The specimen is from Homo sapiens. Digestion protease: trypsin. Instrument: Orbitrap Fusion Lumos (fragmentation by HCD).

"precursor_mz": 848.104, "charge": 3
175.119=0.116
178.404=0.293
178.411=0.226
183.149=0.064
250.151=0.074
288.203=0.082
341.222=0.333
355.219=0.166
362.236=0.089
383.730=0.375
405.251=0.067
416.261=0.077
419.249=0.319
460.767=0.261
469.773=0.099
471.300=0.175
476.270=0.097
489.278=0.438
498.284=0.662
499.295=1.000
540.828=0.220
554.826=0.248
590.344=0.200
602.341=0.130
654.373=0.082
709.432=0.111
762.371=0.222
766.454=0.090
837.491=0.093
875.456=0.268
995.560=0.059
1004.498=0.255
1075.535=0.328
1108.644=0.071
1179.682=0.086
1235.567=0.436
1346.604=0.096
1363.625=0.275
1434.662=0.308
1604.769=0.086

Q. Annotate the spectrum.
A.
175.119  y1+ +R
288.203  y2+ +L
416.261  y3+ +Q
602.341  y4+ +W
762.371  y5+ +C(+57.02)
875.456  y6+ +L
1004.498  y7+ +E
1075.535  y8+ +A
1235.567  y9+ +C(+57.02)
1363.625  y10+ +Q
1434.662  y11+ +A
1604.769  y13+ +GL
362.236  b1+ +(+304.21)-G
499.295  b2+ +H
250.151  b2++
709.432  b4+ +PL
355.219  b4++
766.454  b5+ +G
383.730  b5++
837.491  b6+ +A
419.249  b6++
469.773  b7++ +T
995.560  b8+ +G
498.284  b8++
1108.644  b9+ +L
554.826  b9++
1179.682  b10+ +A
590.344  b10++
654.373  b11++ +Q
1346.604  y10-NH3+
460.767  b7-H2O++
489.278  b8-H2O++
471.300  a2+

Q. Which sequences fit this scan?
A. (+304.21)-GHPLGATGLAQC(+57.02)AELC(+57.02)WQLR
P(correct): 99%